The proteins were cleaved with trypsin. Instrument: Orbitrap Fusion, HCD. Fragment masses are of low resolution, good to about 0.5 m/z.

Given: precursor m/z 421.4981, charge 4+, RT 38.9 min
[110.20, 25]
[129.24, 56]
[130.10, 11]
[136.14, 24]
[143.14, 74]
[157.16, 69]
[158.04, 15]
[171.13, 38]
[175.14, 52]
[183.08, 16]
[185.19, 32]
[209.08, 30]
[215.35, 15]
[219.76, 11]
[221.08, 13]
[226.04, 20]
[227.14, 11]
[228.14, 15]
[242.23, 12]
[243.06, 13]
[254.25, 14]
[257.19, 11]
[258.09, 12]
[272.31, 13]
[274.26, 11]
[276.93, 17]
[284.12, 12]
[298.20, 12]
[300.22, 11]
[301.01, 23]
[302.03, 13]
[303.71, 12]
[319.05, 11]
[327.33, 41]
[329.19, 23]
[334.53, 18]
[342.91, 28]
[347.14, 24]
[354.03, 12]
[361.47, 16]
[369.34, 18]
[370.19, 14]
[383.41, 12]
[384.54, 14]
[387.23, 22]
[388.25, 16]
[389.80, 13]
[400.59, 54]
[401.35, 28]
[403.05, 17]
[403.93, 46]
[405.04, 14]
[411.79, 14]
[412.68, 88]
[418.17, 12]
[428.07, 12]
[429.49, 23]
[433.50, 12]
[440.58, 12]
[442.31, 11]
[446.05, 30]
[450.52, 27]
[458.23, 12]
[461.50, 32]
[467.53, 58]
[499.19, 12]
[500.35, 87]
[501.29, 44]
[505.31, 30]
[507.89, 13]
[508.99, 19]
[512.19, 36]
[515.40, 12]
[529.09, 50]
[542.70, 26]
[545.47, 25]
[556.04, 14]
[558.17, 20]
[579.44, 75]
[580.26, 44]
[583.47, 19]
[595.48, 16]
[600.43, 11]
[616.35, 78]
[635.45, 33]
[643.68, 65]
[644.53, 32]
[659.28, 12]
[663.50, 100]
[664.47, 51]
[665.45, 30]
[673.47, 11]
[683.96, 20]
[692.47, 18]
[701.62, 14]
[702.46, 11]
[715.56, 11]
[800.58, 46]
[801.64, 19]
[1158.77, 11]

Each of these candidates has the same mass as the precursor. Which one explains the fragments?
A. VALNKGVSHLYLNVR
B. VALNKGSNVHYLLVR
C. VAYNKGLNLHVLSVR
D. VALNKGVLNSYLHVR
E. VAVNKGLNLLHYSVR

B, which is VALNKGSNVHYLLVR. b and y ion matches: 16 for A, 19 for B, 12 for C, 16 for D and 15 for E.

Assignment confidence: high
Explained peaks: 110.20 [H immonium], 136.14 [Y immonium], 143.14 [a2], 157.16 [y1-18], 171.13 [b2], 175.14 [y1], 257.19 [y2-17], 274.26 [y2], 284.12 [b3], 387.23 [y3], 442.31 [b9(2+)], 450.52 [y7(2+)], 467.53 [y12(3+)], 500.35 [y4], 505.31 [y13(3+)], 579.44 [y10(2+)], 583.47 [b6 or b11-18(2+)], 643.68 [y11(2+)], 663.50 [y5], 664.47 [y5 isotope], 800.58 [y6], 801.64 [y6 isotope]